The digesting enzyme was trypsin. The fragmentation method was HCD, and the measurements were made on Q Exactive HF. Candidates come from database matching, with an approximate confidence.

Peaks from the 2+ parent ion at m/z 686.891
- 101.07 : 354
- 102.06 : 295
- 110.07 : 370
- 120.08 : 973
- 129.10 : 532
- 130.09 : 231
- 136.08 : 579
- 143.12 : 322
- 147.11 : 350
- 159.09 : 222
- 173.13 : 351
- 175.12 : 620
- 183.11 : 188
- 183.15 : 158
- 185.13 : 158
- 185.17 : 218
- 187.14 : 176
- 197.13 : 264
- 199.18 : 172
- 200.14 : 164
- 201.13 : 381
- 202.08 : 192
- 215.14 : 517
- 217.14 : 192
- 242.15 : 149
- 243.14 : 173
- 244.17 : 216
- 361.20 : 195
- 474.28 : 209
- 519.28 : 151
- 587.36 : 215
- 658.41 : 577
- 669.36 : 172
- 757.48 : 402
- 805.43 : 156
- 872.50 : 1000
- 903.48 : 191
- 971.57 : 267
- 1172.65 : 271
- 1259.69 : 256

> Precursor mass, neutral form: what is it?
1371.767 Da, from (m/z − 1.00728) × 2.

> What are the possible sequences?
ISSNVDVALLWR
Confidence: firm, 99%

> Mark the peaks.
y7 at 872.50; y1 at 175.12; y5 at 658.41; y6 at 757.48; b2 at 201.13; a2 at 173.13; y10 at 1172.65; y8 at 971.57; y11 at 1259.69; W immonium at 159.09; y4 at 587.36; y3 at 474.28; y2 at 361.20; int SN at 202.08; b2-18 at 183.11; int AL at 185.13